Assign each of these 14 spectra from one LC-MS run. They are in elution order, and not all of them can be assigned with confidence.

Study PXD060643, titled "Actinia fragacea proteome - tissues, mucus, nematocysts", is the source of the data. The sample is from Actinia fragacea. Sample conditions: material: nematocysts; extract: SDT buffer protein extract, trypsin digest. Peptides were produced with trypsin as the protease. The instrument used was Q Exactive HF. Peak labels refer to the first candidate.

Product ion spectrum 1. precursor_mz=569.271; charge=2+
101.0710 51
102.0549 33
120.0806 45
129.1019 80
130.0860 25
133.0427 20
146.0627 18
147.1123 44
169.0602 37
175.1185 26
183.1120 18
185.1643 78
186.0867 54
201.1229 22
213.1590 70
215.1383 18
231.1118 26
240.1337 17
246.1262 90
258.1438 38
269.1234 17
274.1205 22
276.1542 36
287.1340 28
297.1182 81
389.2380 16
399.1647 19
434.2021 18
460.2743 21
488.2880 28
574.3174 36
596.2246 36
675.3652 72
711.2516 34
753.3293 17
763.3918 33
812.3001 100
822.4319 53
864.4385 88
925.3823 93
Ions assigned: none
Assignment: unassigned

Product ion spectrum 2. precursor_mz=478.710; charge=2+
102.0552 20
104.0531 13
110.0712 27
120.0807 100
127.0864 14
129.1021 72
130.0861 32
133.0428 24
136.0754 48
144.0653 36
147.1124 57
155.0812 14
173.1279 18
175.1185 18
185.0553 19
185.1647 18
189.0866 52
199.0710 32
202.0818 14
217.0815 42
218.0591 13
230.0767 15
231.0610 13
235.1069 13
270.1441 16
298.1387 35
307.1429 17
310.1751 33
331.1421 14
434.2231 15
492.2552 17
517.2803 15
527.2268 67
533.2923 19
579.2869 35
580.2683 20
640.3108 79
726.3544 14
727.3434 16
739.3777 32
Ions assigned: none
Assignment: no reliable match

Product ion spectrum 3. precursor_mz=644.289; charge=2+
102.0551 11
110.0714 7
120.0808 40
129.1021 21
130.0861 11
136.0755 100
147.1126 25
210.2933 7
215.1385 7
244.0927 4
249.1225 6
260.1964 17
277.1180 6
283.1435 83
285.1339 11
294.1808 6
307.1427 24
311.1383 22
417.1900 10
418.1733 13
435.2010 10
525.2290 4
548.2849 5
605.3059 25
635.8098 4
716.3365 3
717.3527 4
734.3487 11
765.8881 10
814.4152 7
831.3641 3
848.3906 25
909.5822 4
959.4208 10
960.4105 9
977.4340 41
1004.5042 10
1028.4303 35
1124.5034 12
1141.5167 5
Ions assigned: none
Assignment: unassigned

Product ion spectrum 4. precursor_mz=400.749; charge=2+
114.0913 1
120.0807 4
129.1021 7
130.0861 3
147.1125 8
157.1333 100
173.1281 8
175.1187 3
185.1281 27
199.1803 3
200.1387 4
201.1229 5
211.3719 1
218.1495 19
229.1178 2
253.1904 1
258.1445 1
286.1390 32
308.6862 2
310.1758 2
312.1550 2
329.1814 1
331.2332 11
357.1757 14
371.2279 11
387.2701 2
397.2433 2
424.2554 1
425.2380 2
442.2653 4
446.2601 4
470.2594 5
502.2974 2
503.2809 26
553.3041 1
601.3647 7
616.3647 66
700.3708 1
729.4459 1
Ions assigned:
147.1125,y1
218.1495,y2
331.2332,y3
446.2601,y4
503.2809,y5
616.3647,y6
308.6862,y6(2+)
729.4459,y7
185.1281,b2
470.2594,b5
129.1021,y1-H2O
130.0861,y1-NH3
200.1387,y2-H2O
201.1229,y2-NH3
157.1333,a2
442.2653,a5
229.1178,internal DI
286.1390,internal LGD
357.1757,internal GDIA
Assignment: AILGDIAK - 99%

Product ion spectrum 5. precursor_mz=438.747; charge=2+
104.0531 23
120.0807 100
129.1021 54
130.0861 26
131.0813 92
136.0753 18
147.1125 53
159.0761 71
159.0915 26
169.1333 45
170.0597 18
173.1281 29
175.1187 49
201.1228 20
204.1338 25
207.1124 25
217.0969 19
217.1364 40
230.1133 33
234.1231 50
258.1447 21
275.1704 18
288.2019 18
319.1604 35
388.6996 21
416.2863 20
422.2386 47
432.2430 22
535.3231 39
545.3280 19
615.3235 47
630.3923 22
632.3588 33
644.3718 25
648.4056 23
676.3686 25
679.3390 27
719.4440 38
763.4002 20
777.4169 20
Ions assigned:
147.1125,y1
416.2863,y4
632.3588,y6
763.4002,y7
129.1021,y1-H2O
130.0861,y1-NH3
615.3235,y6-NH3
217.1364,a2
104.0531,imm(M)
Assignment: LMTDLGVK - 85%

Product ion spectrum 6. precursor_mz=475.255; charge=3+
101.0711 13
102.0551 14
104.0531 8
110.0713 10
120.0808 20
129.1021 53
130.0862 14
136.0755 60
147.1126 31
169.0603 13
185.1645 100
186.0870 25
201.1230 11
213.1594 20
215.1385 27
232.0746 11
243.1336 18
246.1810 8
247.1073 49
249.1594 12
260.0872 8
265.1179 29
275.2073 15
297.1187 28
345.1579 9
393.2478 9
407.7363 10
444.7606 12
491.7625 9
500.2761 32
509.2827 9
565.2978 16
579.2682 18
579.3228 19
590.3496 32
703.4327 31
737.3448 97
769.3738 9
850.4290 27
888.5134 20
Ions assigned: none
Assignment: no peptide assigned

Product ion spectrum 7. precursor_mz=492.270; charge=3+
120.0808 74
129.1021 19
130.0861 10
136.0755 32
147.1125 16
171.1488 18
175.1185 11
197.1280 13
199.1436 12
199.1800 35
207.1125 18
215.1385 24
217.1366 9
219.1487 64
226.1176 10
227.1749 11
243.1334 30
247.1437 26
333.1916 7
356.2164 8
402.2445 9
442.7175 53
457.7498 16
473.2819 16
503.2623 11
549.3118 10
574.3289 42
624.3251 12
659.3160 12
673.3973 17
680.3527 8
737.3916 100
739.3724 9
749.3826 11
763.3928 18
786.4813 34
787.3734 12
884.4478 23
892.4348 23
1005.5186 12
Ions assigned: none
Assignment: unidentified

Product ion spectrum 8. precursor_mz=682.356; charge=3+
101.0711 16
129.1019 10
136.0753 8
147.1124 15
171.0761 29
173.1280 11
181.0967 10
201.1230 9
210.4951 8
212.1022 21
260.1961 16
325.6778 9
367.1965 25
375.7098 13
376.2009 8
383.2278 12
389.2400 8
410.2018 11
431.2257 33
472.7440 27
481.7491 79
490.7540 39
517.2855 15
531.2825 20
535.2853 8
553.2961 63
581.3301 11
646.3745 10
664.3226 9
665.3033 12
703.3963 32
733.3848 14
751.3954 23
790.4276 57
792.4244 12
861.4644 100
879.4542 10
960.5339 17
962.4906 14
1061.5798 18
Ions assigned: none
Assignment: not identified

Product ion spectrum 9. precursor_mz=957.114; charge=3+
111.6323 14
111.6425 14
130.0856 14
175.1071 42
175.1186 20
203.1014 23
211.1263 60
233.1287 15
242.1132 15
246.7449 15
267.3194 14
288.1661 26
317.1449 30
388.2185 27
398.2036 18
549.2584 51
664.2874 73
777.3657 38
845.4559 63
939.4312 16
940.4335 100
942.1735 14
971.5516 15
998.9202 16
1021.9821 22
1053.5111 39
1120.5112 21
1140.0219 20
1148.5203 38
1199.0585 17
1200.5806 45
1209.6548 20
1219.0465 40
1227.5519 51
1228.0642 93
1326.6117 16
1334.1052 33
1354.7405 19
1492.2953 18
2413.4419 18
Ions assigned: none
Assignment: unassigned

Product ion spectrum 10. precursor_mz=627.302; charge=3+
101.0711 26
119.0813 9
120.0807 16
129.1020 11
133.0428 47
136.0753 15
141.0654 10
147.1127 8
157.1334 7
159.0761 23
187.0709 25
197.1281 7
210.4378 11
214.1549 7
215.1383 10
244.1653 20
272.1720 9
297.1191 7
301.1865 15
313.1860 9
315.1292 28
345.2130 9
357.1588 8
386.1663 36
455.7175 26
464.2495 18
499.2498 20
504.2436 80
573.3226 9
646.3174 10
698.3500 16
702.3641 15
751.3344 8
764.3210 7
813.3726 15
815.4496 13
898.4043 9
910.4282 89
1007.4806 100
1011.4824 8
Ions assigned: none
Assignment: no confident match

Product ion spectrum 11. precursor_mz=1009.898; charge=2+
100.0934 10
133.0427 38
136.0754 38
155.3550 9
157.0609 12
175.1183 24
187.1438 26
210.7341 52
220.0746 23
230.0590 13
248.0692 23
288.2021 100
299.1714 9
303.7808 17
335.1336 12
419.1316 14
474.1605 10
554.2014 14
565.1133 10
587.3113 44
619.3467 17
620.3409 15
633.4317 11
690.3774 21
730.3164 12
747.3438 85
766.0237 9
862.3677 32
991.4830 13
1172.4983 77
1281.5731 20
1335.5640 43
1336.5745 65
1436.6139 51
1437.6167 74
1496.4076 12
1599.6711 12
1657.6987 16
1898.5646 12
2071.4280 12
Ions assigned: none
Assignment: none found
Several fragments fit a peptide of similar m/z: C[+57.0215]SNGYTYYFDC[+57.0215]PSDLR (2+), giving y1 175.1183, b2 248.0692, y2 288.2021, b4 419.1316, y5 587.3113, y6 747.3438, y7 862.3677, y9 1172.4983, y10 1335.5640, y11 1436.6139, y12 1599.6711

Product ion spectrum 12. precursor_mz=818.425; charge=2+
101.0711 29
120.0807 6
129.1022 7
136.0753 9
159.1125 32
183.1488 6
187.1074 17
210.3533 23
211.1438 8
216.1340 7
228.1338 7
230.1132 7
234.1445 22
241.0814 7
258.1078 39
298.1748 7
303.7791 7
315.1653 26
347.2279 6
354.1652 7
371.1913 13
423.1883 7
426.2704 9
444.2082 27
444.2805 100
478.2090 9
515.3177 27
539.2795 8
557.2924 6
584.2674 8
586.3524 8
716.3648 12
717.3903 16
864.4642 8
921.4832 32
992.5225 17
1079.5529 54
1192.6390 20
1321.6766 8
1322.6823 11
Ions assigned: none
Assignment: none found

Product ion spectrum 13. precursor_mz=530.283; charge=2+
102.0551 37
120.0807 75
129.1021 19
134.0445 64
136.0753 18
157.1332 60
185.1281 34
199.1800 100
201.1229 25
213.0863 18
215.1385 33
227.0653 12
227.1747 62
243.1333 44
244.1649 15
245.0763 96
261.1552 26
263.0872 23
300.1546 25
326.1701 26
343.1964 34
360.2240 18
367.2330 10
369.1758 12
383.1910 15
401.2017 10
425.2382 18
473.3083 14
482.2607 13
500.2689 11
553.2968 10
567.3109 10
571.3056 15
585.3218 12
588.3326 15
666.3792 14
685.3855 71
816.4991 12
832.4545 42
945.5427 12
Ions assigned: none
Assignment: none found

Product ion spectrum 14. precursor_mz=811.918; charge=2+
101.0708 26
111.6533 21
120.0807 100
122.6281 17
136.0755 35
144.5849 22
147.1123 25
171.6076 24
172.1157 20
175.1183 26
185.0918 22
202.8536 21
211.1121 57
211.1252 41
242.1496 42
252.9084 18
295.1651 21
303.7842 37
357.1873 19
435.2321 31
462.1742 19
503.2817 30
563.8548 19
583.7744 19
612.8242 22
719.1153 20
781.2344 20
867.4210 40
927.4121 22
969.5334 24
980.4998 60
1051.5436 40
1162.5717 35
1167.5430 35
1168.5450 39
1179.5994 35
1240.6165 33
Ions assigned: none
Assignment: unknown